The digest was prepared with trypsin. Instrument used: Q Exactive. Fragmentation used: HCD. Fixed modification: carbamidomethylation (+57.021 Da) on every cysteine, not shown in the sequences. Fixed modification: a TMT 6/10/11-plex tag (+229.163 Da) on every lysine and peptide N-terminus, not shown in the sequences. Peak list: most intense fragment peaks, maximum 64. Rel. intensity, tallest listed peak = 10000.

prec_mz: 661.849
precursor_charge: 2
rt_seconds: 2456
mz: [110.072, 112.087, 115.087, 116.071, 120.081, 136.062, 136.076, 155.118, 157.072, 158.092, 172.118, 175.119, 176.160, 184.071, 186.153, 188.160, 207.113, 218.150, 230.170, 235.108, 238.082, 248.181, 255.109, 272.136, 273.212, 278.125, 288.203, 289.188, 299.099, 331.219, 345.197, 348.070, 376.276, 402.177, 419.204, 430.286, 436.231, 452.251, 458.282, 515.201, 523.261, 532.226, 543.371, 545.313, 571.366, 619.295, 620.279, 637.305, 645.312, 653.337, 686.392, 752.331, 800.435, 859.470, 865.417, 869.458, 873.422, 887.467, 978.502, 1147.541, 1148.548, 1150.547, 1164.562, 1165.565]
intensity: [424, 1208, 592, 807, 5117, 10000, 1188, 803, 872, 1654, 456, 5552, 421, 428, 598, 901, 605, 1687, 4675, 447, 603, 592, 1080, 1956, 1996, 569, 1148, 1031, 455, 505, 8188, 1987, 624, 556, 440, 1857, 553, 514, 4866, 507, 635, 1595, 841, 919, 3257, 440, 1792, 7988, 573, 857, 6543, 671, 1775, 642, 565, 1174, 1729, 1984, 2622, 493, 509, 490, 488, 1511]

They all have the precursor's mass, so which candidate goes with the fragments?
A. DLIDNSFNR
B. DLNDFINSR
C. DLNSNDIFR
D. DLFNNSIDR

A fits best. Matches (b and y ions) = 13 for A, 5 for B, 5 for C and 5 for D.

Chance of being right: 99%
Labelled peaks:
- y1, 175.119
- y3, 436.231
- y4, 523.261
- y5, 637.305
- y6, 752.331
- y7, 865.417
- y8, 978.502
- b1, 345.197
- b2, 458.282
- b3, 571.366
- b4, 686.392
- b5, 800.435
- b6, 887.467
- y1-17, 158.092
- y2-17, 272.136
- y3-17, 419.204
- y5-18, 619.295
- y5-17, 620.279
- b6-18, 869.458
- a2, 430.286
- a3, 543.371
- a6, 859.470
- prec-17^2, 653.337
- internal-SF-28, 207.113
- internal-SF, 235.108
- immonium R-17, 112.087
- immonium F, 120.081
- whole tag, 230.170